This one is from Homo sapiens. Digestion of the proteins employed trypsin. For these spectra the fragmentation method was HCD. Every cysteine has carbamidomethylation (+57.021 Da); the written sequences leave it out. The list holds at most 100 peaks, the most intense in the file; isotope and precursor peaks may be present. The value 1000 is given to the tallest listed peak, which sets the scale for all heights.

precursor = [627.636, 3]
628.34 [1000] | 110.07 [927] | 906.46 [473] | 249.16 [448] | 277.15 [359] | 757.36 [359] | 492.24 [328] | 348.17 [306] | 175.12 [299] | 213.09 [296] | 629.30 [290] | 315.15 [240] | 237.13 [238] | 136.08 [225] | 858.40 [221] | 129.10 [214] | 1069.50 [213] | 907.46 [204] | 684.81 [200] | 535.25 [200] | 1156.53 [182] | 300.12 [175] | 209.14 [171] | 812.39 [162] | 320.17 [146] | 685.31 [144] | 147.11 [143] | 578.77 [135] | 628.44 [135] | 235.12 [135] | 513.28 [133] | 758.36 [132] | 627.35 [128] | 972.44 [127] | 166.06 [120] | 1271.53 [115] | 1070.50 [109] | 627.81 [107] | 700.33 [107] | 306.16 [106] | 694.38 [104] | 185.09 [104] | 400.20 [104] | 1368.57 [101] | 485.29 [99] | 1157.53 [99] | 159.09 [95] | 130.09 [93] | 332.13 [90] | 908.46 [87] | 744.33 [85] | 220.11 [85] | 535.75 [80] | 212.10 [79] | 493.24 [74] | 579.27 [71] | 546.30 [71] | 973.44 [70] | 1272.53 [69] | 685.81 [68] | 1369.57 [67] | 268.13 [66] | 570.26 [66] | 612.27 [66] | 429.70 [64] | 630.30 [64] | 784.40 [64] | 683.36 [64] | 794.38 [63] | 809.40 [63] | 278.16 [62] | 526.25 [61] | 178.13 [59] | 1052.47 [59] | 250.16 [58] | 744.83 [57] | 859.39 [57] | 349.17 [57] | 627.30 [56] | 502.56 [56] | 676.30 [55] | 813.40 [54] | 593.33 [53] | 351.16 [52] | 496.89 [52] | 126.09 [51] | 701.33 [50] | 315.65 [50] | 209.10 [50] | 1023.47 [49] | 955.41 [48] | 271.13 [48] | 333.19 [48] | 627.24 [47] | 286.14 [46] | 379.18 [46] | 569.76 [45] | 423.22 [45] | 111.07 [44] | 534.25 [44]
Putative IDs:
1) LYVHPDSPNTGAHWMR	0.99
Elemental formula: C84H121N25O23S
Calculated monoisotopic mass: 1879.8788 Da
From protein: T-box transcription factor TBX21 (TBX21, Q9UL17)
Position in protein: 219-234
Taxon: Homo sapiens
Measured neutral mass: 1879.886 Da
Order not shown by the fragments: L1-Y2, P5-D6
Assigned peaks:
175.12  y(1)
306.16  y(2)
492.24  y(3)
629.30  y(4)
315.15  y(4)++
700.33  y(5)
757.36  y(6)
379.18  y(6)++
858.40  y(7)
429.70  y(7)++
972.44  y(8)
1069.50  y(9)
535.25  y(9)++
1156.53  y(10)
578.77  y(10)++
684.81  y(12)++
502.56  y(13)+++
277.15  b(2)
513.28  b(4)
812.39  b(7)
612.27  y(4)-NH3
1052.47  y(9)-NH3
526.25  y(9)-H2O++
569.76  y(10)-H2O++
570.26  y(10)-NH3++
744.33  y(13)-H2O++
794.38  b(7)-H2O
249.16  a(2)
485.29  a(4)
784.40  a(7)
185.09  SP internal
209.10  AH internal
209.14  VH-CO internal
212.10  PN internal
213.09  PD internal
235.12  HP internal
237.13  VH internal
300.12  PDS internal
400.20  YVH internal
110.07  imm H
136.08  imm Y
159.09  imm W
111.07  imm H 13C
250.16  a(2) 13C
278.16  b(2) 13C
315.65  y(4)++ 13C
493.24  y(3) 13C
535.75  y(9)++ 13C
579.27  y(10)++ 13C
630.30  y(4) 13C
685.31  y(12)++ 13C
685.81  y(12)++ 13C2
744.83  y(13)-H2O++ 13C
758.36  y(6) 13C
813.40  b(7) 13C
973.44  y(8) 13C
1070.50  y(9) 13C
1157.53  y(10) 13C